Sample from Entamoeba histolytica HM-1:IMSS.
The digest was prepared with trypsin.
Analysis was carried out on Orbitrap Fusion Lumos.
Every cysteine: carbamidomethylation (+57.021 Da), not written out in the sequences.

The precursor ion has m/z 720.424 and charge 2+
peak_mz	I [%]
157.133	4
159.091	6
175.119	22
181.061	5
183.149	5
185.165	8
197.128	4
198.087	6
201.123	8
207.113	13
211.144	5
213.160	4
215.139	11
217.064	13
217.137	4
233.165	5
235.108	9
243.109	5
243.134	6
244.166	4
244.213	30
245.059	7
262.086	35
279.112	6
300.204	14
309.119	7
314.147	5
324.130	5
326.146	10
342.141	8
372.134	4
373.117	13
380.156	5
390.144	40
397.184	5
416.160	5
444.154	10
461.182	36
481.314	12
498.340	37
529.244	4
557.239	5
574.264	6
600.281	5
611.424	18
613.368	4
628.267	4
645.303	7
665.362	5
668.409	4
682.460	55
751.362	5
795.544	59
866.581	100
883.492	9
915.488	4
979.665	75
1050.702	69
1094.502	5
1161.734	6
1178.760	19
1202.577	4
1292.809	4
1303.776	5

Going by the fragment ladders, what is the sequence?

From precursor m/z 720.424 and charge 2+, the neutral mass comes to 1438.833 Da.

Stepping through the y ions from the C-terminus, beginning from water plus a proton (19.018):
y1 175.119: +156.101 = R
y? 498.340: +323.221 = an unresolved gap
y? 611.424: +113.084 = L/I
y? 682.460: +71.036 = A
y? 795.544: +113.084 = L/I
y? 866.581: +71.037 = A
y? 979.665: +113.084 = L/I
y? 1050.702: +71.037 = A
y? 1178.760: +128.058 = Q
y? 1292.809: +114.049 = N
End of the y ladder to MH+: 147.03 = M(+15.99)

The b ladder begins at 1.007 (a proton) and is read from the N-terminus:
b2 262.086: +261.079 = a gap consistent with C(+57.02) + T, or M(+15.99) + N
b3 390.144: +128.058 = Q
b4 461.182: +71.038 = A
b5 574.264: +113.082 = L/I
b6 645.303: +71.039 = A

Together the steps give M(+15.99)NQALALAL[323.221 Da]R, with each open stretch written as its mass. Read L as L or I.

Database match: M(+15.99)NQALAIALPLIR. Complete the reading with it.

323.221 Da is PLI, whose residues add up to 323.221.
Its calculated mass is 1438.833 Da, and the precursor gives 1438.833.

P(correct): 0.99
Annotation: y_1 175.119 | internal LP-CO 183.149 | b_2-CH4SO 198.087 | internal LP 211.144 | internal NQ 243.109 | b_2-NH3 245.059 | b_2 262.086 | internal NQA 314.147 | b_3-CH4SO 326.146 | b_3-H2O 372.134 | b_3-NH3 373.117 | b_3 390.144 | b_4-CH4SO 397.184 | b_4-NH3 444.154 | b_4 461.182 | y_4-NH3 481.314 | y_4 498.340 | b_5-NH3 557.239 | b_5 574.264 | y_5 611.424 | b_6 645.303 | y_6 682.460 | y_7 795.544 | y_8 866.581 | y_9 979.665 | y_10 1050.702 | y_11-NH3 1161.734 | y_11 1178.760 | y_12 1292.809